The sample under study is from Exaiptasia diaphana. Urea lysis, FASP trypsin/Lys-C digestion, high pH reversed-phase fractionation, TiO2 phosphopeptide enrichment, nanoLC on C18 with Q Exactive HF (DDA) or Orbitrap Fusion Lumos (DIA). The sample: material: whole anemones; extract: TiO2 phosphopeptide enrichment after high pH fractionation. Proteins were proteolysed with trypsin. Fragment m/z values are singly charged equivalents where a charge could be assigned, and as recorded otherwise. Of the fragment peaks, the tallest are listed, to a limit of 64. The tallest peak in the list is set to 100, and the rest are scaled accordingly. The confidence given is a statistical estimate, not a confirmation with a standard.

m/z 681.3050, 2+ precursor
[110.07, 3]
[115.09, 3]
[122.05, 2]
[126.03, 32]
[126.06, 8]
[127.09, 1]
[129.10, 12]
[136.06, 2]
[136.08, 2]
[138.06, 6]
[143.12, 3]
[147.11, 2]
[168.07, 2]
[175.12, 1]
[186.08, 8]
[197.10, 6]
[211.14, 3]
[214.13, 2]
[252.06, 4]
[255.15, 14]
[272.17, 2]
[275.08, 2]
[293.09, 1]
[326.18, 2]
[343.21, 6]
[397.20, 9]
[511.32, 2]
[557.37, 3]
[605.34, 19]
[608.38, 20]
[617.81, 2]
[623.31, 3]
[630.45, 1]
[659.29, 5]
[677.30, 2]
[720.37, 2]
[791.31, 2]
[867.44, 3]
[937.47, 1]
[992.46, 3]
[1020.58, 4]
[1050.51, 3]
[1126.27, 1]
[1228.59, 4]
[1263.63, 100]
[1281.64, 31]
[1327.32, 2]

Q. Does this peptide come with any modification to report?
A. Yes; phosphorylation on S4.

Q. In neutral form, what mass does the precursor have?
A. The value is 1360.595 Da, the product of (m/z − 1.00728) and 2.

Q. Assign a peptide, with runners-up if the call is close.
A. GRNS[Phospho]FDYVAPR, 99%

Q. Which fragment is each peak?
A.
136.08 immonium Y
175.12 y1
197.10 b2-NH3
214.13 b2
255.15 y2-NH3
272.17 y2
326.18 y3-NH3
343.21 y3
397.20 b4-H3PO4
605.34 y5
659.29 b6-H3PO4
720.37 y6
867.44 y7
992.46 b9-H3PO4
1050.51 y9-H3PO4

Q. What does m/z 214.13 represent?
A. At m/z 214.13 the ion is b2, which denotes the first 2 residues (GR), charge 1+.

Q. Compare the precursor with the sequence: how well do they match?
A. Theory gives m/z 681.3035; the error is then +2.2 ppm.

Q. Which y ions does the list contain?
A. y1, y2, y3, y5, y6 and y7.